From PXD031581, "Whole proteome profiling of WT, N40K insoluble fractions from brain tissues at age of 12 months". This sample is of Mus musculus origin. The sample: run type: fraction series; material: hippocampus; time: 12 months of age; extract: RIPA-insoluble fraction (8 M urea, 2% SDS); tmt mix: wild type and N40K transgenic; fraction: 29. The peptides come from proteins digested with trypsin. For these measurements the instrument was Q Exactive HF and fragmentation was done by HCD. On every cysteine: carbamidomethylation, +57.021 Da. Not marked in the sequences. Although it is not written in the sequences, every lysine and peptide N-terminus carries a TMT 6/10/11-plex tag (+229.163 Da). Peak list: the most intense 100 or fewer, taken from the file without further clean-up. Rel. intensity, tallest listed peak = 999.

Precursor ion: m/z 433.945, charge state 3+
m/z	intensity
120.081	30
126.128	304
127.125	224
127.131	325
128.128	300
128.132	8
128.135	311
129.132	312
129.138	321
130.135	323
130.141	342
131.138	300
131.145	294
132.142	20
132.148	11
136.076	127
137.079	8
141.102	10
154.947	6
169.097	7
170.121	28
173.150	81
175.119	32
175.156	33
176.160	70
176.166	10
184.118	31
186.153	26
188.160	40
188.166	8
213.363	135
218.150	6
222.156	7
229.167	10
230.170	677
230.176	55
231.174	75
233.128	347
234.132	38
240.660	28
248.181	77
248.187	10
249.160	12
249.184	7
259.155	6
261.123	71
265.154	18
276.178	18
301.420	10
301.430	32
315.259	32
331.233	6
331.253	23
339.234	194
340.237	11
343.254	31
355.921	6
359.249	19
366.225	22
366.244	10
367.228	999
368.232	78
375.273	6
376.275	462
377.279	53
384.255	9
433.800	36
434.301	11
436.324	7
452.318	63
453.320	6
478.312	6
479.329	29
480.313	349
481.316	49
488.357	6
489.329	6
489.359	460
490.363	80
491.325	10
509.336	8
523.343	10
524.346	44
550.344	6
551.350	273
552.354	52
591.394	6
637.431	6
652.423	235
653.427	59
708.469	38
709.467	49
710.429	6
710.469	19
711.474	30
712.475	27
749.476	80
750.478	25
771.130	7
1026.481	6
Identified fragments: 376.275 is y1, 489.359 is y2, 652.423 is y3, 749.476 is y4, 367.228 is b1, 184.118 is b1(2+), 480.313 is b2, 240.660 is b2(2+), 551.350 is b3, 276.178 is b3(2+), 359.249 is y1-NH3, 339.234 is a1, 452.318 is a2, 141.102 is AP-CO internal, 169.097 is AP internal, 233.128 is PY-CO internal, 261.123 is PY internal, 136.076 is imm(Y), 230.170 is tag ion, 126.128 is reporter, 127.125 is reporter, 127.131 is reporter, 128.128 is reporter, 128.132 is reporter, 128.135 is reporter, 129.132 is reporter, 129.138 is reporter, 130.135 is reporter, 130.141 is reporter, 131.138 is reporter, 131.145 is reporter, 132.142 is reporter M+1, 132.148 is reporter M+1, 137.079 is imm(Y) M+1, 231.174 is tag ion M+1, 234.132 is PY-CO internal M+1, 340.237 is a1 M+1, 368.232 is b1 M+1, 377.279 is y1 M+1, 453.320 is a2 M+1, 481.316 is b2 M+1, 490.363 is y2 M+1, 552.354 is b3 M+1, 653.427 is y3 M+1, 750.478 is y4 M+1
Proposed peptide: HLAPYLK
Confidence in the match: 99%
Other contenders: n/a
Modifications: only the fixed ones | Formula: C57[13C]8H104N12[15N]2O13 | Intensity explained: 87% | Bond coverage: 6 of 6 | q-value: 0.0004 | Source protein: E3 ubiquitin-protein ligase listerin (Ltn1, Q6A009) | Residues: 139-145 | Residues whose order the peaks leave open: none